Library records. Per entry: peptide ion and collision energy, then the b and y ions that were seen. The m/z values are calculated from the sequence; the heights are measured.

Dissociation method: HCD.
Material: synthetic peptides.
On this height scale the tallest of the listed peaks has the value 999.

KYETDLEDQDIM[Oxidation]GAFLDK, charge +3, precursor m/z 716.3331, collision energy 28
m=147.11 h=190 = y1
m=262.14 h=280 = y2
m=292.17 h=30 = b2
m=375.22 h=160 = y3
m=399.20 h=120 = y7^2+
m=421.21 h=130 = b3
m=440.21 h=30 = b7^2+
m=455.74 h=110 = y8^2+
m=497.72 h=40 = b8^2+
m=522.29 h=240 = y4
m=577.28 h=30 = y10^2+
m=593.33 h=40 = y5
m=619.26 h=220 = b10^2+
m=637.28 h=250 = b5
m=650.35 h=679 = y6
m=750.37 h=410 = b6
m=797.39 h=999 = y7
m=879.41 h=470 = b7
m=910.47 h=260 = y8
m=994.44 h=180 = b8
m=1025.50 h=310 = y9
m=1122.49 h=80 = b9
m=1237.52 h=509 = b10
m=1268.58 h=30 = y11
m=1350.61 h=90 = b11

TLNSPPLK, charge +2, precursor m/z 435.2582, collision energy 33
m=147.11 h=130 = y1
m=215.14 h=190 = b2
m=260.20 h=40 = y2
m=329.18 h=20 = b3
m=357.25 h=190 = y3
m=454.30 h=999 = y4
m=541.33 h=220 = y5
m=655.38 h=619 = y6
m=768.46 h=60 = y7

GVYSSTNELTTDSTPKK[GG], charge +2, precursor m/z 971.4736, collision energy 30
m=157.10 h=40 = b2
m=261.16 h=160 = y1
m=320.16 h=150 = b3
m=389.25 h=90 = y2
m=407.19 h=60 = b4
m=486.30 h=999 = y3
m=587.35 h=140 = y4
m=674.38 h=180 = y5
m=789.41 h=160 = y6
m=811.90 h=40 = y14^2+
m=838.36 h=100 = b8
m=890.46 h=300 = y7
m=893.43 h=80 = y15^2+
m=951.44 h=50 = b9
m=991.51 h=549 = y8
m=1104.59 h=340 = y9
m=1233.63 h=170 = y10
m=1347.68 h=160 = y11
m=1448.72 h=120 = y12
m=1535.75 h=140 = y13
m=1622.79 h=70 = y14

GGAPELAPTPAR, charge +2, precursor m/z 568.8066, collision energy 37
m=115.05 h=10 = b2
m=175.12 h=80 = y1
m=186.09 h=40 = b3
m=283.14 h=20 = b4
m=343.21 h=90 = y3
m=412.18 h=30 = b5
m=444.26 h=30 = y4
m=476.27 h=60 = y9^2+
m=525.27 h=30 = b6
m=541.31 h=999 = y5
m=596.30 h=20 = b7
m=612.35 h=559 = y6
m=725.43 h=480 = y7
m=854.47 h=200 = y8
m=951.53 h=130 = y9

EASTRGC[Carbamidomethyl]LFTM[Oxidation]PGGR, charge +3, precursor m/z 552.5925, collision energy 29
m=175.12 h=40 = y1
m=193.61 h=130 = y4^2+
m=201.09 h=40 = b2
m=267.13 h=40 = y5^2+
m=289.16 h=40 = y3
m=317.65 h=80 = y6^2+
m=386.21 h=999 = y4
m=391.19 h=30 = y7^2+
m=438.21 h=10 = b8^2+
m=533.25 h=240 = y5
m=562.26 h=30 = b10^2+
m=634.30 h=430 = y6
m=684.83 h=30 = y12^2+
m=728.35 h=280 = y13^2+
m=762.32 h=50 = b7
m=763.86 h=70 = y14^2+
m=781.37 h=130 = y7
m=875.40 h=100 = b8
m=894.45 h=10 = y8
m=1022.47 h=60 = b9

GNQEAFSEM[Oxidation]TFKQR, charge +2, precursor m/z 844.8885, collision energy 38
m=172.07 h=999 = b2
m=175.12 h=970 = y1
m=300.13 h=913 = b3
m=303.18 h=856 = y2
m=429.17 h=457 = b4
m=431.27 h=742 = y3
m=500.21 h=257 = b5
m=521.75 h=86 = y8^2+
m=578.34 h=599 = y4
m=595.29 h=86 = y9^2+
m=630.81 h=57 = y10^2+
m=679.39 h=856 = y5
m=826.42 h=314 = y6
m=955.47 h=114 = y7
m=1042.50 h=771 = y8
m=1189.57 h=428 = y9
m=1260.60 h=428 = y10
m=1389.65 h=114 = y11

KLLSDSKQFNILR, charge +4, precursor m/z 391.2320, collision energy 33
m=144.61 h=10 = y2^2+
m=175.12 h=909 = y1
m=201.15 h=30 = y3^2+
m=242.19 h=100 = b2
m=288.20 h=999 = y2
m=355.27 h=140 = b3
m=386.73 h=20 = b7^2+
m=401.29 h=320 = y3
m=450.76 h=70 = b8^2+
m=459.78 h=20 = y7^2+
m=515.33 h=70 = y4
m=524.30 h=20 = b9^2+
m=557.33 h=70 = b5
m=581.32 h=20 = b10^2+
m=644.36 h=20 = b6
m=662.40 h=50 = y5
m=772.46 h=80 = b7
m=790.46 h=50 = y6